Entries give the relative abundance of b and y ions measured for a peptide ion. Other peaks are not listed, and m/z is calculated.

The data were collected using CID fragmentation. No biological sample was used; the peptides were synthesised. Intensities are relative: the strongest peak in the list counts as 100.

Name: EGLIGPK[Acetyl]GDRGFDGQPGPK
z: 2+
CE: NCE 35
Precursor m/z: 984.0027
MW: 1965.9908
1723.840 ... 6 b17+
1569.766 ... 54 b15+
1554.766 ... 11 y15+
1497.745 ... 4 y14+
1441.707 ... 5 b14+
1400.692 ... 1 y13+
1384.686 ... 100 b13+
1269.659 ... 4 b12+
1230.586 ... 6 y12+
1173.565 ... 2 y11+
1122.590 ... 1 b11+
1065.569 ... 4 b10+
1058.538 ... 26 y10+
919.481 ... 35 y18++
910.950 ... 3 b18++
909.468 ... 8 b9+
902.437 ... 5 y9+
890.971 ... 7 y17++
862.424 ... 2 b17++
845.415 ... 1 y8+
833.913 ... 11 b16++
794.441 ... 1 b8+
777.887 ... 28 y15++
749.376 ... 8 y14++
698.347 ... 4 y7+
635.333 ... 1 b12++
583.320 ... 69 y6+
398.240 ... 49 y4+
301.187 ... 3 y3+
300.155 ... 1 b3+
END

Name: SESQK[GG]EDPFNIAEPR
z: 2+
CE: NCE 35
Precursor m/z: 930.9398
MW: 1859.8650
1686.761 ... 8 b14+
1589.708 ... 45 b13+
1460.665 ... 19 b12+
1429.707 ... 10 y11+
1389.628 ... 21 b11+
1276.544 ... 7 b10+
1187.569 ... 67 y10+
1162.501 ... 9 b9+
1058.526 ... 40 y9+
1015.433 ... 1 b8+
943.500 ... 100 y8+
918.380 ... 30 b7+
887.424 ... 6 y14++
846.447 ... 4 y7+
843.884 ... 1 b14++
822.902 ... 27 y13++
803.353 ... 12 b6+
795.358 ... 1 b13++
779.386 ... 3 y12++
730.836 ... 2 b12++
715.357 ... 10 y11++
699.378 ... 17 y6+
695.318 ... 1 b11++
674.310 ... 12 b5+
638.776 ... 1 b10++
594.288 ... 3 y10++
585.336 ... 16 y5+
472.251 ... 26 y4+
432.173 ... 1 b4+
401.214 ... 11 y3+
272.172 ... 20 y2+
END

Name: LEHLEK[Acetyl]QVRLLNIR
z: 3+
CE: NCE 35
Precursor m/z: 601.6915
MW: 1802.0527
845.492 ... 6 y13++
780.970 ... 73 y12++
758.436 ... 3 b12++
712.441 ... 100 y11++
655.899 ... 70 y10++
628.414 ... 3 y5+
622.320 ... 6 b5+
591.378 ... 27 y9++
515.330 ... 6 y4+
506.325 ... 6 y8++
493.277 ... 9 b4+
392.761 ... 3 y6++
380.193 ... 21 b3+
END

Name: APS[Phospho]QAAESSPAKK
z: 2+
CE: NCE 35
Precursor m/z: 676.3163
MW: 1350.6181
1205.520 ... 5 b12+
1183.535 ... 2 y11+
1077.425 ... 3 b11+
1016.537 ... 14 y10+
888.479 ... 11 y9+
822.303 ... 1 b8+
817.441 ... 15 y8+
746.404 ... 8 y7+
735.271 ... 6 b7+
640.798 ... 6 y12++
617.362 ... 17 y6+
606.228 ... 3 b6+
603.264 ... 1 b12++
592.271 ... 100 y11++
535.191 ... 4 b5+
530.330 ... 7 y5+
508.772 ... 28 y10++
464.154 ... 1 b4+
444.743 ... 4 y9++
443.298 ... 12 y4+
275.208 ... 2 y2+
END

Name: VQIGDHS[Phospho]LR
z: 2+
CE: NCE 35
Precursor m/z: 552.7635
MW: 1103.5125
930.408 ... 6 b8+
877.393 ... 100 y7+
817.324 ... 17 b7+
764.309 ... 82 y6+
707.287 ... 11 y5+
650.326 ... 8 b6+
592.260 ... 23 y4+
513.267 ... 48 b5+
465.708 ... 21 b8++
455.201 ... 29 y3+
439.200 ... 57 y7++
409.166 ... 7 b7++
398.240 ... 6 b4+
382.658 ... 5 y6++
354.147 ... 17 y5++
341.218 ... 32 b3+
325.666 ... 27 b6++
296.634 ... 3 y4++
288.203 ... 46 y2+
228.134 ... 87 b2+
175.119 ... 19 y1+
END

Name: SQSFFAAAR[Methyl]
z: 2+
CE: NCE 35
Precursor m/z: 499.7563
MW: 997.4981
810.378 ... 3 b8+
783.415 ... 100 y7+
739.341 ... 4 b7+
696.383 ... 24 y6+
668.304 ... 5 b6+
597.267 ... 8 b5+
549.314 ... 33 y5+
450.198 ... 6 b4+
402.246 ... 17 y4+
331.209 ... 11 y3+
303.130 ... 8 b3+
260.172 ... 8 y2+
216.098 ... 43 b2+
189.135 ... 3 y1+
END

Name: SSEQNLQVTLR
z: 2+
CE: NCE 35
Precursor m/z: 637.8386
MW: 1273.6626
1100.558 ... 12 b10+
987.474 ... 10 b9+
971.563 ... 23 y8+
886.427 ... 37 b8+
843.505 ... 38 y7+
787.358 ... 19 b7+
729.462 ... 29 y6+
659.299 ... 25 b6+
616.378 ... 97 y5+
594.323 ... 5 y10++
546.215 ... 12 b5+
488.319 ... 70 y4+
486.285 ... 11 y8++
432.173 ... 8 b4+
389.251 ... 100 y3+
304.114 ... 3 b3+
288.203 ... 17 y2+
END

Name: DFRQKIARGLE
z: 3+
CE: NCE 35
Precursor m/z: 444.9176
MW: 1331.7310
675.357 ... 29 b5+
658.388 ... 43 y6+
609.359 ... 3 y10++
593.346 ... 34 b10++
547.262 ... 11 b4+
545.304 ... 100 y5+
536.804 ... 11 b9++
535.825 ... 34 y9++
474.267 ... 9 y4+
430.243 ... 6 b7++
419.204 ... 9 b3+
394.724 ... 37 b6++
393.745 ... 3 y7++
338.182 ... 6 b5++
329.698 ... 37 y6++
263.103 ... 6 b2+
261.145 ... 6 y2+
148.060 ... 11 y1+
END

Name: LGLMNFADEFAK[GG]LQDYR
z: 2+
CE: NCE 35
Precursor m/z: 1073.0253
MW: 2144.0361
1970.932 ... 6 b16+
1807.868 ... 35 b15+
1730.813 ... 16 y13+
1692.841 ... 18 b14+
1616.770 ... 29 y12+
1564.783 ... 33 b13+
1469.702 ... 71 y11+
1451.699 ... 50 b12+
1398.665 ... 58 y10+
1283.638 ... 57 y9+
1209.561 ... 12 b11+
1154.595 ... 50 y8+
1138.524 ... 10 b10+
1016.483 ... 61 y16++
1007.527 ... 71 y7+
991.455 ... 12 b9+
987.973 ... 11 y15++
985.969 ... 2 b16++
936.490 ... 69 y6+
931.431 ... 15 y14++
904.438 ... 1 b15++
865.910 ... 15 y13++
862.413 ... 18 b8+
808.889 ... 5 y12++
747.386 ... 6 b7+
735.355 ... 2 y11++
699.836 ... 2 y10++
694.352 ... 100 y5+
676.349 ... 6 b6+
581.268 ... 42 y4+
529.280 ... 7 b5+
453.209 ... 19 y3+
415.237 ... 3 b4+
338.182 ... 51 y2+
END

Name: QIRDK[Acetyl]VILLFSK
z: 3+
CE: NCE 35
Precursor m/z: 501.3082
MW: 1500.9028
819.534 ... 1 y7+
782.452 ... 2 b6+
720.465 ... 12 y6+
630.887 ... 2 y10++
607.381 ... 12 y5+
552.837 ... 2 y9++
513.278 ... 1 b4+
495.323 ... 100 y8++
494.297 ... 5 y4+
448.272 ... 3 b7++
391.730 ... 6 b6++
381.213 ... 2 y3+
360.736 ... 5 y6++
342.195 ... 2 b5++
END